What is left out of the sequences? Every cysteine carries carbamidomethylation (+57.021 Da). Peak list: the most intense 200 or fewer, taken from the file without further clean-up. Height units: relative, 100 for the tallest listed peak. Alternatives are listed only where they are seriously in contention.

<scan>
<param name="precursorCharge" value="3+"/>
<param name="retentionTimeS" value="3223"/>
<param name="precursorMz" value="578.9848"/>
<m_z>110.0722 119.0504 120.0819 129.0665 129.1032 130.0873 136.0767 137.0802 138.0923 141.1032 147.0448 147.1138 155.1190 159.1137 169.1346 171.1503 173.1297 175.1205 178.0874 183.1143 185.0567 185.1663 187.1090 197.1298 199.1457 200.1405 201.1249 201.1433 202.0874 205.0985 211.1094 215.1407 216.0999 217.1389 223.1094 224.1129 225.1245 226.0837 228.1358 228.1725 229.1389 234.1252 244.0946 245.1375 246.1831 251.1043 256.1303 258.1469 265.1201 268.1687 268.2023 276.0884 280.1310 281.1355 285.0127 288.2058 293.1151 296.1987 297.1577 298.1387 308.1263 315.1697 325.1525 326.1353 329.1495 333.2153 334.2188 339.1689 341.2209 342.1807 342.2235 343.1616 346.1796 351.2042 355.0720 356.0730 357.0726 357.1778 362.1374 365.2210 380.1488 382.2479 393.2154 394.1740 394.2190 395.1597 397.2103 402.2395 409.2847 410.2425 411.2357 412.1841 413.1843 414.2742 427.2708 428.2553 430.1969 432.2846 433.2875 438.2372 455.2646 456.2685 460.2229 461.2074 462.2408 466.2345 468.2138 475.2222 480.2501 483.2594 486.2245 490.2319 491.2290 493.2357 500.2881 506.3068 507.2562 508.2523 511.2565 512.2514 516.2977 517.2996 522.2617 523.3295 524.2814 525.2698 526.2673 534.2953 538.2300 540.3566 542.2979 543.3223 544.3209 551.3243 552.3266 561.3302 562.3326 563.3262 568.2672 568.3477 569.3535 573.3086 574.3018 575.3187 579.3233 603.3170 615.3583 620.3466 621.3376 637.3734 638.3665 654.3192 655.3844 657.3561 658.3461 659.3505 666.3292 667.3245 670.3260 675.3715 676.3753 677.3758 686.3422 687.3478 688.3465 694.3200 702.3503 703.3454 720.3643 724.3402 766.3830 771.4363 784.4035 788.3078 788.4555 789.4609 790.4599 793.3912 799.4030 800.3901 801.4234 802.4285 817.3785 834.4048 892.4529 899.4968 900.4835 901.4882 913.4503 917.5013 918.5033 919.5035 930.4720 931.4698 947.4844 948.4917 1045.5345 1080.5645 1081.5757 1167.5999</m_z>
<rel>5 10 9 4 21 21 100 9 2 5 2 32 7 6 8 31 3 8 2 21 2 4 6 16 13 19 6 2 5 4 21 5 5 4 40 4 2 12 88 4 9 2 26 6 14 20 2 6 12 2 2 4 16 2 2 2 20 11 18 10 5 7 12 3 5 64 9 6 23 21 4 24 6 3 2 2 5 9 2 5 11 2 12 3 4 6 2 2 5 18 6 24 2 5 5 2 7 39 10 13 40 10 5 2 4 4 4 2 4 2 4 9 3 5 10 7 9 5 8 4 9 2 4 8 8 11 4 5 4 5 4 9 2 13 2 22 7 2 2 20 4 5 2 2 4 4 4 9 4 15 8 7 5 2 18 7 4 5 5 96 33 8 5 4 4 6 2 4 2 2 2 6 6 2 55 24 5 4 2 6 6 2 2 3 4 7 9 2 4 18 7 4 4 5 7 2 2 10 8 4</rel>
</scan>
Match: INLNISYEINEVSVK
Reliability: high
Formula: C77H127N19O26 | Theoretical neutral mass: 1733.9200 Da | Share of listed intensity explained: 68% | Backbone bonds with an ion: 13 of 14 | From protein: BBSome complex member BBS7 (BBS7, Q8IWZ6) | Residues: 589-603 | Organism: Homo sapiens | Precursor neutral mass: 1733.933 Da | Residues the ladder does not order: I1-N2
Ion assignments: immonium Y = 136.08, y6+ = 675.37, b2+ = 228.14, y3+ = 333.22, y7+ = 788.46, internal SY-CO = 223.11, b4+ = 455.26, y4+ = 432.28, y6+ iso1 = 676.38, y1+ = 147.11, internal NE = 244.09, internal NEV = 343.16, y7+ iso1 = 789.46, b3+ = 341.22, y5+ = 561.33, y1-NH3+ = 130.09, internal IS-H2O = 183.11, internal NLN = 342.18, b2-NH3+ = 211.11, y1-H2O+ = 129.10, internal SY = 251.10, internal YE = 293.12, b5+ = 568.35, a2+ = 200.14, y6-NH3+ = 658.35, y8+ = 917.50, internal NIS-H2O = 297.16, b6-H2O+ = 637.37, y2+ = 246.18, b4-NH3+ = 438.24, b5-NH3+ = 551.32, internal YE-CO = 265.12, internal NE-H2O = 226.08, internal NEV-H2O = 325.15, internal SYE = 380.15, y4+ iso1 = 433.29, b4+ iso1 = 456.27, y9+ = 1080.56, y3+ iso1 = 334.22, b2+ iso1 = 229.14, immonium Y iso1 = 137.08, y5-H2O+ = 543.32, internal EIN = 357.18, y9+ iso1 = 1081.58, y6+ iso2 = 677.38, y8+ iso1 = 918.50, y5+ iso1 = 562.33, b8+ = 947.48, internal NIS = 315.17, internal NEVS = 430.20, y8-H2O+ = 899.50, y6-NH3+ iso1 = 659.35, internal VS-CO = 159.11, y7-NH3+ = 771.44, internal EIN-H2O = 339.17, internal IS = 201.12, b7-NH3+ = 801.42, internal VS = 187.11, internal NE-CO = 216.10, y7+ iso2 = 790.46, internal ISYE = 493.24, a4+ = 427.27, precursor-NH3+++ = 573.31, y4-H2O+ = 414.27, a5+ = 540.36, b6+ = 655.38, internal SY-CO iso1 = 224.11, b3+ iso1 = 342.22, y10+ = 1167.60, b5+ iso1 = 569.35, y2-H2O+ = 228.17, internal EINE = 486.22, y8+ iso2 = 919.50, internal IS-CO = 173.13, b8+ iso1 = 948.49, internal LNIS = 428.26, b5-NH3+ iso1 = 552.33, internal SYE-H2O = 362.14, b7-NH3+ iso1 = 802.43, y6-H2O+ = 657.36, a2+ iso1 = 201.14, y5-H2O+ iso1 = 544.32

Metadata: The sample was taken from Homo sapiens. The protease used was trypsin. Fragmentation = HCD.